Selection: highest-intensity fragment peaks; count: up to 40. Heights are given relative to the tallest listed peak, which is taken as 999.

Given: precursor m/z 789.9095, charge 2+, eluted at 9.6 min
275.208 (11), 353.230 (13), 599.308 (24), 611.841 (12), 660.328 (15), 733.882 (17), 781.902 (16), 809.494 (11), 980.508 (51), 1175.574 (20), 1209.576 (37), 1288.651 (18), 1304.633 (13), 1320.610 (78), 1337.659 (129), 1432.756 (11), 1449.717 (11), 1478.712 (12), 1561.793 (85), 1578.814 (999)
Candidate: LKQNDFNSVEEKK
Estimated probability: 0.90
Modified residues: none
Elemental formula: C68H111N19O24
Matched intensity: 79%
Backbone bonds with an ion: 4 of 12
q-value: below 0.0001
Protein: Complement component C7 (C7, P10643)
Position in protein: 324-336
Order not fixed by the main ion series: L1-Q3, N4-D5, F6-E10
Peaks accounted for: 1578.814 is precursor, 1320.610 is y(11)-NH3, 980.508 is y(8), 1209.576 is y(10), 599.308 is b(5), 1175.574 is b(10), 660.328 is y(11)-H2O++, 1304.633 is b(11), 275.208 is y(2)

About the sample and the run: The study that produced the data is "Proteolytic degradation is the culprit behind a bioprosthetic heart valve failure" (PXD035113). Sample organism: Homo sapiens. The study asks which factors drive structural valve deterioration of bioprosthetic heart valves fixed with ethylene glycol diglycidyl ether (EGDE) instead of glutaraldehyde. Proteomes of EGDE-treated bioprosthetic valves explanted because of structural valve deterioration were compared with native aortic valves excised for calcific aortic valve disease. enzyme=trypsin. Instrument for these spectra: maXis.